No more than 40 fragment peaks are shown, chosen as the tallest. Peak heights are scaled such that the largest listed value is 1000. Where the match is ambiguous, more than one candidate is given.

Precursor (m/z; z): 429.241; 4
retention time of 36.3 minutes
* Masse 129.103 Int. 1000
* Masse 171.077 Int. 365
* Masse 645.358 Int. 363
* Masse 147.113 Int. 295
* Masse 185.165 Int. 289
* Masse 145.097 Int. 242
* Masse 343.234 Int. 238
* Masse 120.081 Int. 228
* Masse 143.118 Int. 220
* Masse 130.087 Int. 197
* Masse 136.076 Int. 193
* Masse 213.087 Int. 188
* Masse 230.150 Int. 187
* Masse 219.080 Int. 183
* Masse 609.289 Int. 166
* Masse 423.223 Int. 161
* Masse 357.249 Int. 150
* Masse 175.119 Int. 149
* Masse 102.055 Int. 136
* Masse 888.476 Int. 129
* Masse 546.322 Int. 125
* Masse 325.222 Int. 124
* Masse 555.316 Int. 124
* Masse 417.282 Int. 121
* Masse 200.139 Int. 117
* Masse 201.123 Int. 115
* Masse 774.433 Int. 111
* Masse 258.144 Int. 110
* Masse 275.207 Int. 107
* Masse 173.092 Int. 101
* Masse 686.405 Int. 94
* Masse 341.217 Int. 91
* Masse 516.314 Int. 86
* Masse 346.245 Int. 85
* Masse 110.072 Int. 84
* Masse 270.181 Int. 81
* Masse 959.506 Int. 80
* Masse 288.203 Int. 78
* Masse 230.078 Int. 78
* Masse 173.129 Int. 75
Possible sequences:
* TKLPDVTANDLEAAKK (prob. 99%)
Matched intensity: 43% | Bond coverage: 11 of 15 | Protein: Large ribosomal subunit protein uL11 (rplK, A0A0B7GUF1) | Residues: 113-128 | Observed mass: 1712.935 Da | Order not fixed by the main ion series: T1-K2, P4-D5, V6-T7, D10-L11
Peaks accounted for: y1 +K 147.113, y2 +K 275.207, y3 +A 346.245, y4 +A 417.282, y5 +E 546.322, y7 +DL 774.433, y8 +N 888.476, y9 +A 959.506, b2 +TK 230.150, b3 +L 343.234, b5 +PD 555.316, y1-H2O 129.103, y1-NH3 130.087, b3-H2O 325.222, Imm-E 102.055

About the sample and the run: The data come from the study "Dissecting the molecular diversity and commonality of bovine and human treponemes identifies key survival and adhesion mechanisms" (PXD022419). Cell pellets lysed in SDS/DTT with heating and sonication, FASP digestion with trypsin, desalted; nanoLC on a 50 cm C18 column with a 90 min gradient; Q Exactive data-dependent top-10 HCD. Sample conditions: material: cell pellet. Cleaved with trypsin. Mass spectrometer: Q Exactive.